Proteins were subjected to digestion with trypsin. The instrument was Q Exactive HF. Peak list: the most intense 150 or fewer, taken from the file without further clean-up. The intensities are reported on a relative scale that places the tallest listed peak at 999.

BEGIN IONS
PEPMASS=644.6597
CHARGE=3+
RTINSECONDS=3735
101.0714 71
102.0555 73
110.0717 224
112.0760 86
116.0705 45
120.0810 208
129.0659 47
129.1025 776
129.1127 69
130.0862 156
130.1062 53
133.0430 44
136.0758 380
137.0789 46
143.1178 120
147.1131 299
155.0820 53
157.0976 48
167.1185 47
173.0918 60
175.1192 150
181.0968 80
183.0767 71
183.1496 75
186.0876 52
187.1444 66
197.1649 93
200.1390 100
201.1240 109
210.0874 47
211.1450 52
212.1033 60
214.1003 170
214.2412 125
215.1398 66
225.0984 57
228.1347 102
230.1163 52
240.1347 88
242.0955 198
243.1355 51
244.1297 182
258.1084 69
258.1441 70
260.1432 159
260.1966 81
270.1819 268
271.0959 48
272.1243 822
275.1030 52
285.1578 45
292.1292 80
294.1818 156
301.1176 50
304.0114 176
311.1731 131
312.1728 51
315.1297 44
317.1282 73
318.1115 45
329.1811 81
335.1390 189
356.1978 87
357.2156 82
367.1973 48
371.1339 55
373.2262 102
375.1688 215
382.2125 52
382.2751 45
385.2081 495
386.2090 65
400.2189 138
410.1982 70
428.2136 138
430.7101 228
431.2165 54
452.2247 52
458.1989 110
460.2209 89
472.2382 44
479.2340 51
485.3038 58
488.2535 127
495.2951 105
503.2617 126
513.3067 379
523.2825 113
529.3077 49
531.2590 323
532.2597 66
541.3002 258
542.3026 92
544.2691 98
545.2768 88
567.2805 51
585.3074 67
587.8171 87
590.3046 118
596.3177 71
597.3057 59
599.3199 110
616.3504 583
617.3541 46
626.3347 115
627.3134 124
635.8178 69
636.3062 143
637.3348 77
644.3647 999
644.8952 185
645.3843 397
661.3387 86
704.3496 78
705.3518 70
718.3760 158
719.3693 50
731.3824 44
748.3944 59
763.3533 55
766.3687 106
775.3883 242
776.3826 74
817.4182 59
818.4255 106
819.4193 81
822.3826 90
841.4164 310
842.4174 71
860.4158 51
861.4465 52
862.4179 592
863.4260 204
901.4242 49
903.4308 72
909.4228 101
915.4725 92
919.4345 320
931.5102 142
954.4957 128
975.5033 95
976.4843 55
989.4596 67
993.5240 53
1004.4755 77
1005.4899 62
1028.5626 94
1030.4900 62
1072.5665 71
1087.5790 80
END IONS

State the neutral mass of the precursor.
1930.957 Da, which is the difference m/z − 1.00728 multiplied by 3.

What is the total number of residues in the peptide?
Residue count: 18.

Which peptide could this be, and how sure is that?
1) YQKVDEPPISGGAGQVMR, high, 99%

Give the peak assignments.
mz,ion
175.1192,y1
590.3046,y5
661.3387,y6
718.3760,y7
775.3883,y8
862.4179,y9
975.5033,y10
488.2535,y10 2+
1072.5665,y11
585.3074,y12 2+
292.1292,b2
763.3533,b6
860.4158,b7
430.7101,b7 2+
479.2340,b8 2+
636.3062,b12 2+
275.1030,b2-NH3
627.3134,b12-H2O 2+
101.0714,imm. Q
102.0555,imm. E
129.1127,imm. R
136.0758,imm. Y
137.0789,imm. Y iso1
863.4260,y9 iso1

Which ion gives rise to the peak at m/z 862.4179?
The signal at m/z 862.4179 is annotated y9: the last 9 residues (SGGAGQVMR), charge 1+.

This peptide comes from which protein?
tRNA (guanine-N(1)-)-methyltransferase (trmD, A0AAI8MM30), residues 46 to 63.

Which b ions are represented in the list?
b2, b6, b7, b8 and b12.